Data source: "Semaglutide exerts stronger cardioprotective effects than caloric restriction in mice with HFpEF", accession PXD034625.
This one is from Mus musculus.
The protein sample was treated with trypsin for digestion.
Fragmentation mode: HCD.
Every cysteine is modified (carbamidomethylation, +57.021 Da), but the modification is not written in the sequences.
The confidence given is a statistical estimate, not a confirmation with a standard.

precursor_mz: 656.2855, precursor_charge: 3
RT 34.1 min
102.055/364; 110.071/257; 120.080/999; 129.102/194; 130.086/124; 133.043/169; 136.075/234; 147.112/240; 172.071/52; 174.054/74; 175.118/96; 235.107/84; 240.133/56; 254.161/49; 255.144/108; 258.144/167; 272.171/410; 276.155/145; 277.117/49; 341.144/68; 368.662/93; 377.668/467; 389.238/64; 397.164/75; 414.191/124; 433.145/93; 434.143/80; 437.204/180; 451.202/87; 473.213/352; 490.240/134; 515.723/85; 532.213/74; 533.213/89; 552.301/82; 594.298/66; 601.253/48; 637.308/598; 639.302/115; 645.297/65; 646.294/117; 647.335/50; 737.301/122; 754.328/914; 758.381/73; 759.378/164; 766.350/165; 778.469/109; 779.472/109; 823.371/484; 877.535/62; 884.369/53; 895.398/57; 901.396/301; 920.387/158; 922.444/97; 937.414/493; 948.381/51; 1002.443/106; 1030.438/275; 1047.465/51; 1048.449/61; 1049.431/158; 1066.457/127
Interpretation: CPRPQDFENGEFW(+31.99)PR - probable
Modified residues: dioxidation on W13 | Elemental formula: C86H119N25O27S | Calculated mass: 1965.8428 Da | Mass error: -4.1 ppm | Explained intensity: 72% | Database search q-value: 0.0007
Explained peaks:
102.055/364 [immonium E]; 110.071/257 [?]; 120.080/999 [immonium F]; 129.102/194 [?]; 130.086/124 [?]; 133.043/169 [a1]; 136.075/234 [?]; 147.112/240 [?]; 172.071/52 [internal NG]; 174.054/74 [?]; 175.118/96 [y1]; 235.107/84 [?]; 240.133/56 [?]; 254.161/49 [y2-H2O]; 255.144/108 [y2-NH3]; 258.144/167 [?]; 272.171/410 [y2]; 276.155/145 [?]; 277.117/49 [internal FE]; 341.144/68 [internal PQD]; 368.662/93 [b6-H2O++]; 377.668/467 [b6++]; 389.238/64 [?]; 397.164/75 [b3-NH3]; 414.191/124 [b3]; 433.145/93 [?]; 434.143/80 [?]; 437.204/180 [?]; 451.202/87 [b7++]; 473.213/352 [y3-NH3]; 490.240/134 [y3]; 515.723/85 [b8++]; 532.213/74 [?]; 533.213/89 [?]; 552.301/82 [?]; 594.298/66 [internal PRPQD]; 601.253/48 [b10++]; 637.308/598 [y4]; 639.302/115 [b5]; 645.297/65 [?]; 646.294/117 [?]; 647.335/50 [?]; 737.301/122 [b6-NH3]; 754.328/914 [b6]; 758.381/73 [?]; 759.378/164 [?]; 766.350/165 [y5]; 778.469/109 [?]; 779.472/109 [?]; 823.371/484 [y6]; 877.535/62 [?]; 884.369/53 [b7-NH3]; 895.398/57 [y14-NH3++]; 901.396/301 [b7]; 920.387/158 [y7-NH3]; 922.444/97 [?]; 937.414/493 [y7]; 948.381/51 [?]; 1002.443/106 [a8]; 1030.438/275 [b8]; 1047.465/51 [?]; 1048.449/61 [y8-H2O]; 1049.431/158 [y8-NH3]; 1066.457/127 [y8]